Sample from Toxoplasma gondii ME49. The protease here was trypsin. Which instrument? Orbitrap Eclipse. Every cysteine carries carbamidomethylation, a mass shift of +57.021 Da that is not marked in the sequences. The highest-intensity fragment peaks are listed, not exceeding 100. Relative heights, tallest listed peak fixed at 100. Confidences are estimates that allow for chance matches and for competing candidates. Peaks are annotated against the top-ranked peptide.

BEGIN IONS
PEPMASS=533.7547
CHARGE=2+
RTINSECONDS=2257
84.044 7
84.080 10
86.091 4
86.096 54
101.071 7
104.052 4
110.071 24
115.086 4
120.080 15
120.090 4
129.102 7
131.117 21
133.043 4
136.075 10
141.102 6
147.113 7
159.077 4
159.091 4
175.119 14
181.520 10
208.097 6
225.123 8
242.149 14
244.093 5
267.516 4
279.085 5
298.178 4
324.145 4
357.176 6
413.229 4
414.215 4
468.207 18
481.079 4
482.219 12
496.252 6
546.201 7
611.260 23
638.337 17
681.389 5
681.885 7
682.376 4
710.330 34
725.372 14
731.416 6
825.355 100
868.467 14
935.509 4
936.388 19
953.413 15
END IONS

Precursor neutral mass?
That works out to 1065.495 Da: (m/z − 1.00728) × 2.

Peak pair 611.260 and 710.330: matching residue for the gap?
Gap: 99.070 | Match: valine (V) | Residue mass: 99.068

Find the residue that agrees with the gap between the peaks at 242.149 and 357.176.
The step is 115.027; aspartate (D) has residue mass 115.027 and matches it.

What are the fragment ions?
175.119	y1 +R
482.219	y3 +CF
611.260	y4 +E
710.330	y5 +V
825.355	y6 +D
953.413	y7 +Q
242.149	b2 +LQ
357.176	b3 +D
936.388	y7-NH3
468.207	y7-H2O++
225.123	b2-NH3
244.093	internal-QD
84.044	immonium E-H2O
86.096	immonium L/I
101.071	immonium Q
120.080	immonium F
133.043	immonium C(cam)

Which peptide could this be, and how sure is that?
LQDVECFR
Confidence: very strong, 99%
Alternative assignments: none

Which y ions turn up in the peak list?
y1, y3, y4, y5, y6 and y7.

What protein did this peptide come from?
RNA helicase (TGME49_259220, S8GLJ5), residues 745 to 752.